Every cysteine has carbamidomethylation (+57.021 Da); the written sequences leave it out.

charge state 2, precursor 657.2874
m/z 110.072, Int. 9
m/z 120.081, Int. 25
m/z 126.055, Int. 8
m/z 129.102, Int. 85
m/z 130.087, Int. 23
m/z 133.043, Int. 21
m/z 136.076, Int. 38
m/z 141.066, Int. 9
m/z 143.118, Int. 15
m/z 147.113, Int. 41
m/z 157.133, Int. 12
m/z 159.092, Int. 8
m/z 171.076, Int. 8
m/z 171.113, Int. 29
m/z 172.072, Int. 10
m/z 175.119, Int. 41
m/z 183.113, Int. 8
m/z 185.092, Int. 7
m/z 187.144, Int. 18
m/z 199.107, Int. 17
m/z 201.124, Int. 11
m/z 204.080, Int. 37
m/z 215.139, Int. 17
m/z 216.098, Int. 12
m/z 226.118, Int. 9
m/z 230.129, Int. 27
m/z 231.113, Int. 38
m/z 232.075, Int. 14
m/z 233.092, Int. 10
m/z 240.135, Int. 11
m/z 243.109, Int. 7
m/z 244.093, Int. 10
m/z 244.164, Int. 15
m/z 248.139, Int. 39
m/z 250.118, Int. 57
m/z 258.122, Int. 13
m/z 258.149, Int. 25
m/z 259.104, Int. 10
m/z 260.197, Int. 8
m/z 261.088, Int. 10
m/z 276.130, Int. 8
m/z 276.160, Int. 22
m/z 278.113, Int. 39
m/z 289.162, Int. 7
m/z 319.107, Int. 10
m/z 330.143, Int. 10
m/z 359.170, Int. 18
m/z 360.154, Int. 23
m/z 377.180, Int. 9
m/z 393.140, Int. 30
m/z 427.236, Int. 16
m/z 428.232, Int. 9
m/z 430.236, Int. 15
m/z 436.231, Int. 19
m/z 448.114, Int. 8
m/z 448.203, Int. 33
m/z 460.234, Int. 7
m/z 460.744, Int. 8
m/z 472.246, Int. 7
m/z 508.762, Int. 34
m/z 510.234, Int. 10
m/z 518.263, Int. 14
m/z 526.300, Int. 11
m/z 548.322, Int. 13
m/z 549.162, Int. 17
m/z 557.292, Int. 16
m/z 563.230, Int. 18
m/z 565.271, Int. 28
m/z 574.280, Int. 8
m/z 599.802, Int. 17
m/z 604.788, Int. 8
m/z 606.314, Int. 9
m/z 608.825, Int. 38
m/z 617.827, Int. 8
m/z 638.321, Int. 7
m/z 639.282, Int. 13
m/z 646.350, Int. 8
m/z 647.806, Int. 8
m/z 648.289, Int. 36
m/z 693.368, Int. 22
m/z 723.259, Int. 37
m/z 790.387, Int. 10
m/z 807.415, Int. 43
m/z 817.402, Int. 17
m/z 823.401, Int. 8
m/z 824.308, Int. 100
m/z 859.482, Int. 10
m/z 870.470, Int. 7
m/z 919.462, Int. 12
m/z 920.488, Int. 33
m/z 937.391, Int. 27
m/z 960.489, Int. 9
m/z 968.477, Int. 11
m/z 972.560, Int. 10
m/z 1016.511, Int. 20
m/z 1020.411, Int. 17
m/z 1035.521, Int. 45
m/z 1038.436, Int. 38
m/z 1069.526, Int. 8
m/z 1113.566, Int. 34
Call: QFTITCDGDEK [secure]
Formula: C54H84N14O22S | Mass error: -0.2 ppm | Bonds covered: 7 of 10 | Precursor neutral mass: 1312.560 Da | Order not shown by the fragments: Q1-F2, G8-E10
Matched peaks: 120.08 = imm F, 129.10 = y(1)-H2O, 130.09 = y(1)-NH3, 133.04 = imm C(cam), 147.11 = y(1), 248.14 = a(2), 258.12 = b(2)-H2O, 259.10 = b(2)-NH3, 276.13 = b(2), 359.17 = b(3)-H2O, 360.15 = b(3)-NH3, 377.18 = b(3), 448.11 = internal CDGD, 448.20 = y(4), 563.23 = y(5), 574.28 = b(5)-NH3, 648.29 = p-H2O^2, 723.26 = y(6), 824.31 = y(7), 937.39 = y(8), 1020.41 = b(9)-H2O

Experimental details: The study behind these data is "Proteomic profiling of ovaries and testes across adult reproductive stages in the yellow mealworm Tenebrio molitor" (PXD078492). Origin (species): Tenebrio molitor. Recorded for this sample: material: ovary; time: 1 days post-eclosion. Proteolysis: trypsin. Instrument used: Q Exactive HF. Fragmentation used: HCD.